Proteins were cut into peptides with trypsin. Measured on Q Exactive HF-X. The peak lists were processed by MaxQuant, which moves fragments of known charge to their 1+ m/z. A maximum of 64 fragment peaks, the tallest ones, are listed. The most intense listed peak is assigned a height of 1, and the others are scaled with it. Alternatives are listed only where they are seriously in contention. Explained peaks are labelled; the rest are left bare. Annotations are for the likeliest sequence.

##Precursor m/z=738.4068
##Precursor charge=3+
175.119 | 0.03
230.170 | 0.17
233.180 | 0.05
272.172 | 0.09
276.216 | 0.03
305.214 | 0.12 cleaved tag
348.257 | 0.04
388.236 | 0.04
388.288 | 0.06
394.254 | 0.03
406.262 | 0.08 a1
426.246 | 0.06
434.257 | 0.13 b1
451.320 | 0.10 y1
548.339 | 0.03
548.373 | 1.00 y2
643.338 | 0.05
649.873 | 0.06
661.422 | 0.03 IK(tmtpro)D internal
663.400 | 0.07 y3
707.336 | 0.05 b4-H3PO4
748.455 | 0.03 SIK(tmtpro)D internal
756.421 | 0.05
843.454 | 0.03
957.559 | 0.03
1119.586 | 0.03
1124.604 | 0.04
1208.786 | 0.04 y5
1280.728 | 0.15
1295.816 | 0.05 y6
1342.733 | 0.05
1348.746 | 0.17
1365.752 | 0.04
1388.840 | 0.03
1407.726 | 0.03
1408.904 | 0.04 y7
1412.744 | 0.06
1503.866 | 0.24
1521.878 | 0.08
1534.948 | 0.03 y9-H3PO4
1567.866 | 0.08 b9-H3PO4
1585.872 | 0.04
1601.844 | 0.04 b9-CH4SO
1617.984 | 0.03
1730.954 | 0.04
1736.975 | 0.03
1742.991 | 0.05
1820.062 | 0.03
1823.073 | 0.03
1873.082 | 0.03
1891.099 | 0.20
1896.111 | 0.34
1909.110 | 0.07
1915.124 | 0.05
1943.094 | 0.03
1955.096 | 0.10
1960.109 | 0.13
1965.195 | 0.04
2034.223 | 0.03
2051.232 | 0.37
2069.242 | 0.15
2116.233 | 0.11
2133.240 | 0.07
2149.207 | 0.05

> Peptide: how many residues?
The peptide has 11 residues.

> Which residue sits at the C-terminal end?
Lysine [K].

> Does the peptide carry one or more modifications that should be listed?
Yes, it carries a TMTpro tag on the N-terminus, oxidation on M2, phosphorylation on S4, a TMTpro tag on K8 and a TMTpro tag on K11.

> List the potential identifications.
{"(tmtpro)-EM(ox)GS(ph)LSIK(tmtpro)DPK(tmtpro)": "98%"}

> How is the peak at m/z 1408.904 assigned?
m/z 1408.904 is identified as y7, representing the last 7 residues (LSIKDPK), charge 1+.

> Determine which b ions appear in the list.
b1.